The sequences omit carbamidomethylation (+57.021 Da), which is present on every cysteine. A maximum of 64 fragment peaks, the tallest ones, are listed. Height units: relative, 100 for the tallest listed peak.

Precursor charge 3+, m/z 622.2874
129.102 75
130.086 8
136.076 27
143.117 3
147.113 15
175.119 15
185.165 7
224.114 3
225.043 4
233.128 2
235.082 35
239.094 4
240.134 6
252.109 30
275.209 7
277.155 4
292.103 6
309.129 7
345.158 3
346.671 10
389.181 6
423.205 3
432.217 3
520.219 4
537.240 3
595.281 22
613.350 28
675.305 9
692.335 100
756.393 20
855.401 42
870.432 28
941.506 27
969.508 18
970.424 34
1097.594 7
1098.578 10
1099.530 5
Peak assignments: 175.119 -> y1, 432.217 -> y3, 595.281 -> y4, 692.335 -> y5, 346.671 -> y5(2+), 855.401 -> y6, 970.424 -> y7, 252.109 -> b2, 309.129 -> b3, 537.240 -> b5, 675.305 -> y5-NH3, 235.082 -> b2-NH3, 292.103 -> b3-NH3, 520.219 -> b5-NH3, 224.114 -> a2, 389.181 -> int. PYQ, 136.076 -> immonium Y
First choice: NHGIDTEKDYPYQER - 99%
Formula: C80H117N23O29
Calculated monoisotopic mass: 1863.8388 Da
Explained intensity: 56%
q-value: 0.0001
Neutral mass: 1863.840 Da
Order not shown by the fragments: N1-H2, I4-D5, T6-K8, Q13-E14

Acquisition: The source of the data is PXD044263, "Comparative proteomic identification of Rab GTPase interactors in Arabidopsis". The analysed material came from Arabidopsis thaliana. Recorded for this sample: strain: Col-0; material: roots; treatment: naphthyl acetic acid; dose: 5 µM; time: 3 days after treatment (17 days growth); medium: 0.3x Murashige and Skoog, 1% sucrose, liquid; extract: anti-GFP co-immunoprecipitation of crosslinked microsomes. Peptides were produced with trypsin as the protease. The measurements were made on Q Exactive.